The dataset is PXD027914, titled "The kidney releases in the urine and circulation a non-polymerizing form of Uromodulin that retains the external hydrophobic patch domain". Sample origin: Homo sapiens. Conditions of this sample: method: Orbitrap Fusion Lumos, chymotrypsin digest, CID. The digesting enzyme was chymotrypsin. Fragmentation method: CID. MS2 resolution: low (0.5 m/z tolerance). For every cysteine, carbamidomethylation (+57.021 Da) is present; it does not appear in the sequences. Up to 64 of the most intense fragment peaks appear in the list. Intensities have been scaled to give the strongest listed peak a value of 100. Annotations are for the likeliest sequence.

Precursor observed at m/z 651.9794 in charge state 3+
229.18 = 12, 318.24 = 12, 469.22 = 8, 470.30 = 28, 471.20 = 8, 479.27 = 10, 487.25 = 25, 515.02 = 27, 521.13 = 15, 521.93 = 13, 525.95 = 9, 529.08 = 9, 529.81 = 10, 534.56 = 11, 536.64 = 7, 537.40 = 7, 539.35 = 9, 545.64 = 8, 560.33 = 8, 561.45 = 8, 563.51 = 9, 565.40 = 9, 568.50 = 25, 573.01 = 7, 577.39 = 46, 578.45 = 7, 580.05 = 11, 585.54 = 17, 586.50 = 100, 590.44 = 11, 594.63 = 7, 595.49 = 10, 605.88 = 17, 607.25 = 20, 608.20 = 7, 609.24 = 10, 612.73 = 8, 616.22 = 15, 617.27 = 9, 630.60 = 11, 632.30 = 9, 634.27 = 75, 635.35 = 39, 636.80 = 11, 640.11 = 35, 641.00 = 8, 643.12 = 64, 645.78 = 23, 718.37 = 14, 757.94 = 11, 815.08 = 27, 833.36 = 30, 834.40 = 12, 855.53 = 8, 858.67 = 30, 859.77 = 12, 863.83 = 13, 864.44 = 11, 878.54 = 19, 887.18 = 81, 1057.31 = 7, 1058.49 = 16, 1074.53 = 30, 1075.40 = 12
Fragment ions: 863.83 is y15++, 643.12 is b11++, 757.94 is b13++ +ET, 815.08 is b14++ +N, 858.67 is b15++ +S, 573.01 is b15+++, 887.18 is b16++ +G
Matches:
#1 VKPVNM[+15.9949]DNLEKETNSGY [0.98]
PTMs: oxidation on M6
Molecular formula: C82H132N22O31S
Precursor error: +0.7 ppm
Matched intensity: 19%
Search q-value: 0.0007
Neutral mass: 1952.916 Da